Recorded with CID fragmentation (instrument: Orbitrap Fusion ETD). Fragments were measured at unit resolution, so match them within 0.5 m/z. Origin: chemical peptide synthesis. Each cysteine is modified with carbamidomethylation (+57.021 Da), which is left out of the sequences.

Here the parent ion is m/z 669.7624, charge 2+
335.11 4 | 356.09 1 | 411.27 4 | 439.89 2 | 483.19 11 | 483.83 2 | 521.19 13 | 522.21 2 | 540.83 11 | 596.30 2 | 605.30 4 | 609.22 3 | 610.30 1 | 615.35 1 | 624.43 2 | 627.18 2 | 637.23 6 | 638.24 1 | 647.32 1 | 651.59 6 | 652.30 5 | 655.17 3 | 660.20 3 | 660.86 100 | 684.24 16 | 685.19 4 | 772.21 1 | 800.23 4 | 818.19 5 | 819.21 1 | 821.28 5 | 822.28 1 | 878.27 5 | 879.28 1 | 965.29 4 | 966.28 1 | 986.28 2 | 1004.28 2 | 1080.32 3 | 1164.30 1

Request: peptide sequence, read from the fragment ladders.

The precursor, m/z 669.7624 with charge state 2+, has neutral mass 1337.510 Da.

y series (read from the C-terminus; start 19.018, water plus a proton):
y2 335.11: +316.09 = tentatively C(+57.02) + R, order unknown
y3 521.19: +186.08 = W
y4 684.24: +163.05 = Y
y5 821.28: +137.04 = H
y6 878.27: +56.99 = G
y7 965.29: +87.02 = S
y8 1080.32: +115.03 = D
Beyond the last y ion, up to the whole peptide (MH+): 258.20 = maybe E + E

With a proton (1.007) as the starting point, the b ladder from the N-terminus reads:
b? 655.17: +654.16 = a gap, left open
b? 818.19: +163.02 = Y
b? 1004.28: +186.09 = W
b? 1164.30: +160.02 = C(+57.02)
(MH+ - H2O) less the final b ion: 156.21 = R

Together the steps give {258.20}DSGHYWCR, with each open stretch written as its mass.

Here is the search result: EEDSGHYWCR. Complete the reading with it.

258.20 = EE (calculated 258.085)
Its calculated mass is 1337.509 Da, and the precursor gives 1337.510.

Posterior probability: 0.99
Identified fragments:
precursor-H2O++: 660.86
y4: 684.24
y3: 521.19
y8++: 540.83
y7++: 483.19
b6-H2O: 637.23
y5: 821.28
y6: 878.27
b7: 818.19
y5++: 411.27
b7-H2O: 800.23
y7: 965.29
y4 13C: 685.19
y9++: 605.30
y2: 335.11
b6: 655.17
y8: 1080.32
y3 13C: 522.21
y9-H2O++: 596.30
b8: 1004.28
b8-H2O: 986.28
b3-H2O: 356.09
y6 13C: 879.28
b6-H2O 13C: 638.24
b9: 1164.30
y7 13C: 966.28
y5 13C: 822.28
b7 13C: 819.21